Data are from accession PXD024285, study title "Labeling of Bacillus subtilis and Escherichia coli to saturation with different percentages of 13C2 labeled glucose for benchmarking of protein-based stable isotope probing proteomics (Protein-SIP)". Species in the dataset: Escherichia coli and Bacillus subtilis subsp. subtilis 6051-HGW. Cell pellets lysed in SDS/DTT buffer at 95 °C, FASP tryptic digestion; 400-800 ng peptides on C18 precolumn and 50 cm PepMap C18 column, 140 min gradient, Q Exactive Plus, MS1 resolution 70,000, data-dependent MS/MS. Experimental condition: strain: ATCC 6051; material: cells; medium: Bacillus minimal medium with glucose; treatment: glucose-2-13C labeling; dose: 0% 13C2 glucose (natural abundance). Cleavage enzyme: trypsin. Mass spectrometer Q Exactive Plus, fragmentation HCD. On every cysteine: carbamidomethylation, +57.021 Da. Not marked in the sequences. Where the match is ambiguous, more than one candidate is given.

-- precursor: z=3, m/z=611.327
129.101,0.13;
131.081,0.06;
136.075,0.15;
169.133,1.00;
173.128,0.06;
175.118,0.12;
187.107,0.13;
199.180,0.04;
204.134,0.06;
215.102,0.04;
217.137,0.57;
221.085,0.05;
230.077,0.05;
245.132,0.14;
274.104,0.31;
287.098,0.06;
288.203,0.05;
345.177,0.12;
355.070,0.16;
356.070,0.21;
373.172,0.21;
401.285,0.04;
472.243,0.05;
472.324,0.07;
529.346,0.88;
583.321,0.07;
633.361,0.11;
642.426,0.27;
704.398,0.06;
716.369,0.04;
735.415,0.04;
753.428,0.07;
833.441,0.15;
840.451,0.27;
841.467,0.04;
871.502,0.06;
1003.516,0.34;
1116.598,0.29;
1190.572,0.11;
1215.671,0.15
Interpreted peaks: 204.134 y2 +GK | 583.321 y5 +HLE | 753.428 y7 +GL | 840.451 y8 +S | 1003.516 y9 +Y | 1116.598 y10 +L | 1215.671 y11 +V | 245.132 b2 +LM | 716.369 b7 | 129.101 y1-H2O | 187.107 y2-NH3 | 735.415 y7-H2O | 217.137 a2 | 274.104 int SAD | 373.172 int SADV | 136.075 Imm-Y
Candidate: LMSADVVLYSGLHLEGK (firm, 99%)
Modified residues: none; Theoretical neutral mass: 1830.9550 Da; Share of listed intensity explained: 43%; Protein's organism: Bacillus subtilis; Observed mass: 1830.959 Da; Order not shown by the fragments: L1-M2, S3-V6, G11-L12, H13-E15, G16-K17